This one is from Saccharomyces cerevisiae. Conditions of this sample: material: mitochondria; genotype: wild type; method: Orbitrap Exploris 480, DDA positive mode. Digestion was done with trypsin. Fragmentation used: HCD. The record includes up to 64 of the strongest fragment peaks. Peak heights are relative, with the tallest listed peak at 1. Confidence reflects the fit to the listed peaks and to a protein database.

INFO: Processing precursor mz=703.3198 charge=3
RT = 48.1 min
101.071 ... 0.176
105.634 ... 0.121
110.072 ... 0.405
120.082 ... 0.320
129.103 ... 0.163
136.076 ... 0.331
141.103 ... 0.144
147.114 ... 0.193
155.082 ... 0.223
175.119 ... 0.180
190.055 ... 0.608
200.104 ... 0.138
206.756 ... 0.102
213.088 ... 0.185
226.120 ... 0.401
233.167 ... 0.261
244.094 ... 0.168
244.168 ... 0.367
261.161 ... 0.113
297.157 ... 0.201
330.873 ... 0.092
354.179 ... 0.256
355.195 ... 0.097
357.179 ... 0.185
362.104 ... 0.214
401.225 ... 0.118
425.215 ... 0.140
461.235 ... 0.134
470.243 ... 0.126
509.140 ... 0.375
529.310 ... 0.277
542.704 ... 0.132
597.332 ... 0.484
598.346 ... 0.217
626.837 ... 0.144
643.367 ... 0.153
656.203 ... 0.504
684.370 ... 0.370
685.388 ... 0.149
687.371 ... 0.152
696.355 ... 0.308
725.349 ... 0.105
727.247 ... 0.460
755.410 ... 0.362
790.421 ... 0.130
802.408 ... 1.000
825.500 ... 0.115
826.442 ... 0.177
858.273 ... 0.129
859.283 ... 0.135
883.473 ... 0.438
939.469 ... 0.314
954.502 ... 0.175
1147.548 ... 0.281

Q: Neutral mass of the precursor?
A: Neutral mass: 2106.938 Da; formula: (m/z − 1.00728) × 3.

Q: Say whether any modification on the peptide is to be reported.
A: Yes. Present: acetylation on the N-terminus, oxidation on M1 and oxidation on M4.

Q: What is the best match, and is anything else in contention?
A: [Acetyl]-M[Oxidation]DGM[Oxidation]FAMPGAAAGAASPQQPK (confidence 0.99)

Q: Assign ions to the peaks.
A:
101.071 → Q immonium
120.082 → F immonium
129.103 → y1-H2O
147.114 → y1
190.055 → b1
200.104 → internal-GAA
226.120 → internal-PGA
244.168 → y2
297.157 → internal-PGAA
354.179 → internal-PQQ
355.195 → y3-NH3
362.104 → b3
425.215 → internal-PGAAAG
509.140 → b4
597.332 → y5
656.203 → b5
684.370 → y6
727.247 → b6
755.410 → y7
826.442 → y8
858.273 → b7
859.283 → b7 iso1
883.473 → y9
954.502 → y10

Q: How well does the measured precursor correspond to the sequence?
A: Calculated m/z: 703.3130; error: +9.6 ppm.